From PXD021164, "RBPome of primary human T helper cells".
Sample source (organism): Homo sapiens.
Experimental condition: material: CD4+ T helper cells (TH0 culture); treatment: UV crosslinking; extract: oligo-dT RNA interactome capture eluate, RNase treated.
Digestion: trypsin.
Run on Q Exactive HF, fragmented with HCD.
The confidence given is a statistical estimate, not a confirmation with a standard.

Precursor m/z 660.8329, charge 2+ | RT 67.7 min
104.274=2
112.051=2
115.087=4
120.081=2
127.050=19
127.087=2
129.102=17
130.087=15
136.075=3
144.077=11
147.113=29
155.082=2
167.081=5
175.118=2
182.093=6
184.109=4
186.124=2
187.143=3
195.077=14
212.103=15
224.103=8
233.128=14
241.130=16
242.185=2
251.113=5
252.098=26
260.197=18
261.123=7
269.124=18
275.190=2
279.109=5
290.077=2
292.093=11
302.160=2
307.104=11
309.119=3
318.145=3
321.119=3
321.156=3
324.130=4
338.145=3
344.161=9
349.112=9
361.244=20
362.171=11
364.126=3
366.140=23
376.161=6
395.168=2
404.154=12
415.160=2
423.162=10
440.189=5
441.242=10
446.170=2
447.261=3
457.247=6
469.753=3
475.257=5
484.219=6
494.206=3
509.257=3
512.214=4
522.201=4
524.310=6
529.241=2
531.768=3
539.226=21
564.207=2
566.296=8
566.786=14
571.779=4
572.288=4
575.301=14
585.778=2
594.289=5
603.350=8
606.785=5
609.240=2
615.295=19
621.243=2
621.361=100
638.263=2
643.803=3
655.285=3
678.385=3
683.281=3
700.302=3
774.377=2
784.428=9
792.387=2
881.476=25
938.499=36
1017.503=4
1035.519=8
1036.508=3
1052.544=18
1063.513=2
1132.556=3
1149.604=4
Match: (+57.02)-NPNGPYPYTLK
Assignment confidence: very low, 35%
Next best: none of these [medium, 65%]
Interpreted peaks: int(GP-CO) = 127.087; y(1)-H2O = 129.102; y(1)-NH3 = 130.087; Imm-Y = 136.075; a(1) = 144.077; y(1) = 147.113; int(GP) = 155.082; int(PN-CO) = 184.109; int(PN) = 212.103; int(PY-CO) = 233.128; a(2) = 241.130; y(2)-H2O = 242.185; b(2)-H2O = 251.113; b(2)-NH3 = 252.098; y(2) = 260.197; int(PY) = 261.123; b(2) = 269.124; int(GPY) = 318.145; int(PYT-H2O) = 344.161; y(3) = 361.244; int(PYT) = 362.171; b(3)-NH3 = 366.140; b(4)-NH3 = 423.162; b(4) = 440.189; y(7)++ = 441.242; y(8)++ = 469.753; int(PYTL) = 475.257; y(4) = 524.310; int(PNGPY) = 529.241; y(10)-H2O++ = 566.296; y(10)-NH3++ = 566.786; y(10)++ = 575.301; y(5)-H2O = 603.350; y(5) = 621.361; b(6)-NH3 = 683.281; b(6) = 700.302; y(6) = 784.428; y(7) = 881.476; y(8) = 938.499; y(9)-NH3 = 1035.519; y(9) = 1052.544; y(10) = 1149.604